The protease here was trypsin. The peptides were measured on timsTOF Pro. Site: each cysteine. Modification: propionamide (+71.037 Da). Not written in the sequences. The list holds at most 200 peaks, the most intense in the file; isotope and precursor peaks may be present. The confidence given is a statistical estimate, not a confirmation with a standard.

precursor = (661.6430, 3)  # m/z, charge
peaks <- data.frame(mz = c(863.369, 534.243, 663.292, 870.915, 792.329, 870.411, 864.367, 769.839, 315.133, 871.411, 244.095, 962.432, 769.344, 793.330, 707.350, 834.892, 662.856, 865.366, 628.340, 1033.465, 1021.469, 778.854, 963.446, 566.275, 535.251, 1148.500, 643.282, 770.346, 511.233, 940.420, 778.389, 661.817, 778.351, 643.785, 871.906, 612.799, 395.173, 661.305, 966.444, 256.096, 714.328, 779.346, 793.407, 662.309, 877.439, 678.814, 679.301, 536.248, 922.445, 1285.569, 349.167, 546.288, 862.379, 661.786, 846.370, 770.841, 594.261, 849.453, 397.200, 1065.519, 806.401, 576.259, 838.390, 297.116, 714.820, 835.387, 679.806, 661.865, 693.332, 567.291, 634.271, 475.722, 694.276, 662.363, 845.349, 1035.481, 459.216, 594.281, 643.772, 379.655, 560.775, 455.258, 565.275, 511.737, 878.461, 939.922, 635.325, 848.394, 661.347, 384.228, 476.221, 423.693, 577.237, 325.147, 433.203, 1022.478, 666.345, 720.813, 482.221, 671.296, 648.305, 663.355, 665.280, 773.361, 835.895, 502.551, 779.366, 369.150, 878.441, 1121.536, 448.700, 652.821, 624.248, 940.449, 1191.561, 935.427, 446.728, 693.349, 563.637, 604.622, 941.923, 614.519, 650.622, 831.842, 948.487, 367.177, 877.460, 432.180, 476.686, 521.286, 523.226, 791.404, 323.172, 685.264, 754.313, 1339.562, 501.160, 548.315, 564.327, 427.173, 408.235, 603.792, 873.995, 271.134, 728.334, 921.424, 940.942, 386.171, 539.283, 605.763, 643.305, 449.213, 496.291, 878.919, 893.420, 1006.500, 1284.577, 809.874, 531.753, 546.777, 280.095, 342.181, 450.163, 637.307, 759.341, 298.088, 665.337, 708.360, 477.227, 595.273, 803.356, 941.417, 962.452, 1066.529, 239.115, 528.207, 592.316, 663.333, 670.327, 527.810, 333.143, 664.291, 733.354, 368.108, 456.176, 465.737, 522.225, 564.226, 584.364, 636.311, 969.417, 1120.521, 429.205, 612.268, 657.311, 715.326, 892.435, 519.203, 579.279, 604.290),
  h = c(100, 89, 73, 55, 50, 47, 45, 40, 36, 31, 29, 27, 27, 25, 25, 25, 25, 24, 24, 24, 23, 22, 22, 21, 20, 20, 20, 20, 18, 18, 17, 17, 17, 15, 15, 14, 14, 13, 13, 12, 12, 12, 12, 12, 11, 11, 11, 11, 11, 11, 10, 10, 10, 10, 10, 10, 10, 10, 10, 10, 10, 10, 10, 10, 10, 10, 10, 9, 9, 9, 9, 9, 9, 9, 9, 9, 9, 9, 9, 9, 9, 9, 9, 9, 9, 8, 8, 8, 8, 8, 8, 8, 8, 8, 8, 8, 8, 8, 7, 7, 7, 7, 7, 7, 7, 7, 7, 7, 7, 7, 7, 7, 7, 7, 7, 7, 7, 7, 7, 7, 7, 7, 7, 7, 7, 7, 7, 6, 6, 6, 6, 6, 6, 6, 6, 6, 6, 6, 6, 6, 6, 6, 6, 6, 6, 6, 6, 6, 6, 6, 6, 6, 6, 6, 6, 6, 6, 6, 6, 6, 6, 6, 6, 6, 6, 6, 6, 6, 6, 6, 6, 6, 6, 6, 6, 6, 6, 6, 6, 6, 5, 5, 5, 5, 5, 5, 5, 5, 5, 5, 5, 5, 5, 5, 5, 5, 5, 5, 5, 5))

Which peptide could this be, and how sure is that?
NEAIQAAHDAVAQ(+0.98)EGQCR (confidence 0.99)

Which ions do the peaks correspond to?
y(2) at 349.167, y(3)++ at 239.115, y(4) at 534.243, y(5) at 663.292, y(6) at 792.329, y(7) at 863.369, y(7)++ at 432.180, y(8) at 962.432, y(9) at 1033.465, y(10) at 1148.500, y(11) at 1285.569, y(11)++ at 643.282, y(12)++ at 678.814, y(13)++ at 714.328, y(14)++ at 778.351, y(15)++ at 834.892, y(16)++ at 870.411, b(2) at 244.095, b(3) at 315.133, b(9)++ at 475.722, b(10) at 1021.469, b(10)++ at 511.233, b(11) at 1120.521, b(11)++ at 560.775, b(12) at 1191.561, y(3)-H2O at 459.216, y(7)-H2O at 845.349, y(11)-H2O++ at 634.271, y(12)-NH3 at 1339.562, y(14)-H2O++ at 769.344, y(14)-NH3++ at 769.839, b(3)-H2O at 297.116, b(9)++ iso1 at 476.221, b(10)++ iso1 at 511.737, y(4) iso1 at 535.251, y(11)++ iso1 at 643.785, y(5) iso1 at 664.291, y(14)-NH3++ iso1 at 770.346, y(14)++ iso1 at 778.854, y(6) iso1 at 793.330, y(15)++ iso1 at 835.387, y(15)++ iso2 at 835.895, y(7) iso1 at 864.367, y(7) iso2 at 865.366, y(16)++ iso1 at 870.915, y(16)++ iso2 at 871.411, y(16)++ iso3 at 871.906, b(10) iso1 at 1022.478

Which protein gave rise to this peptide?
Ubiquitin carboxyl-terminal hydrolase isozyme L1 (UCHL1, P09936), residues 136 to 153.

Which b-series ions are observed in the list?
b2, b3, b9, b10, b11 and b12.

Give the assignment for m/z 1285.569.
The identity of the m/z 1285.569 peak is y(11): the last 11 residues (HDAVAQEGQCR), charge 1+.